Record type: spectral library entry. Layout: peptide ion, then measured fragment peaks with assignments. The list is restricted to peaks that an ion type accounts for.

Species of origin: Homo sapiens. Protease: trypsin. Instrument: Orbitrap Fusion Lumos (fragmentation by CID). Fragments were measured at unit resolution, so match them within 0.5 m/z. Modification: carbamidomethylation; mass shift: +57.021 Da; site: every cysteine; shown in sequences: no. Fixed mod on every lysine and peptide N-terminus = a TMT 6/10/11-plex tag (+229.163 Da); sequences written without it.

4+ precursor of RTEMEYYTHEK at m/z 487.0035
308.87,103 (b_3²⁺)
321.85,466 (y_3²⁺)
376.28,597 (y_1)
377.29,144 (y_1 iso1)
438.67,93 (b_5²⁺)
482.75,112 (prec-H2O⁴⁺)
505.31,999 (y_2)
506.31,378 (y_2 iso1)
520.52,275 (b_6²⁺)
524.26,418 (b_10³⁺)
535.52,113 (y_6²⁺)
602.09,605 (b_7²⁺)
642.42,139 (y_3)
652.27,387 (b_8²⁺)
665.65,98 (y_8²⁺)
Chance of being right: 99%

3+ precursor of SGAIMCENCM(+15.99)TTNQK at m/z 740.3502
376.32,999 (y_1)
377.27,205 (y_1 iso1)
504.42,772 (y_2)
505.44,230 (y_2 iso1)
558.34,475 (b_4)
559.39,197 (b_4 iso1)
564.57,513 (y_7²⁺)
601.40,265 (y_3-NH3)
618.45,777 (y_3)
619.36,322 (y_3 iso1)
627.14,759 (b_9²⁺)
689.44,576 (b_5)
690.47,298 (b_5 iso1)
719.44,832 (y_4)
820.56,257 (y_5)
849.61,560 (b_6 or b_13-H2O²⁺)
914.48,359 (y_13-H2O²⁺)
978.46,285 (b_7)
1092.55,340 (b_8)
1252.54,220 (b_9)
Chance of being right: 99%

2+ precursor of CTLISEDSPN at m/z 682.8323
230.15,264 (y_2)
317.14,60 (y_3)
414.12,27 (y_4-H2O)
432.22,26 (y_4)
491.29,88 (b_2)
492.33,29 (b_2 iso1)
561.26,39 (y_5)
604.37,87 (b_3)
630.31,68 (y_6-H2O)
648.25,333 (y_6)
673.94,292 (prec-H2O²⁺)
717.47,478 (b_4)
718.45,55 (b_4 iso1)
761.36,45 (y_7)
804.47,85 (b_5)
933.56,131 (b_6)
1048.54,141 (b_7)
1117.58,35 (b_8-H2O)
1135.63,999 (b_8)
Chance of being right: 99%

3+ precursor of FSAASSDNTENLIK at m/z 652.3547
376.28,290 (y_1)
489.41,346 (y_2)
490.36,133 (y_2 iso1)
556.03,60 (b_9²⁺)
602.53,31 (y_3)
606.42,27 (b_4)
607.39,14 (b_4 iso1)
677.58,55 (b_11²⁺)
716.56,54 (y_4)
717.57,31 (y_4 iso1)
734.30,999 (b_12²⁺)
Chance of being right: 99%